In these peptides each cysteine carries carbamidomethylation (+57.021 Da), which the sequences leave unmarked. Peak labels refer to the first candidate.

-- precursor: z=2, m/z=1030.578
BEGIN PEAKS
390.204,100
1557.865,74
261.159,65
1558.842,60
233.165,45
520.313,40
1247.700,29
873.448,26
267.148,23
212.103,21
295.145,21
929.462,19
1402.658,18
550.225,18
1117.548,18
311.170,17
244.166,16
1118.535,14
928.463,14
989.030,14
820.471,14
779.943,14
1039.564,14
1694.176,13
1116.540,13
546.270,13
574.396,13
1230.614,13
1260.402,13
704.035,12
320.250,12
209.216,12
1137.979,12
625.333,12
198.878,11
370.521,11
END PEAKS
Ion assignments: 520.313 y4; 1247.700 y11; 1557.865 y14; 261.159 b2; 390.204 b3; 233.165 a2; 212.103 internal PN; 311.170 internal PNV; 625.333 internal PNVSNI
Leading candidate: FIEIPNVSNILSNVPYLK (highly likely)
Modifications: none
Chemical formula: C97H154N22O27
Explained intensity: 47%
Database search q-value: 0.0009
Precursor neutral mass: 2059.141 Da

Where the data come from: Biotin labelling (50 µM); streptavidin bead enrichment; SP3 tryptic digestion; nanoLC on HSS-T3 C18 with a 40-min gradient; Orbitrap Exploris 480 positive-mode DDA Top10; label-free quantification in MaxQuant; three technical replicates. Conditions of this sample: organism: Plasmodium falciparum; strain: NF54; extract: streptavidin pull-down of biotinylated proteins; method: nanoLC-MS/MS Orbitrap Exploris 480 DDA positive mode. Proteins were proteolysed with trypsin. Spectra were acquired by HCD fragmentation.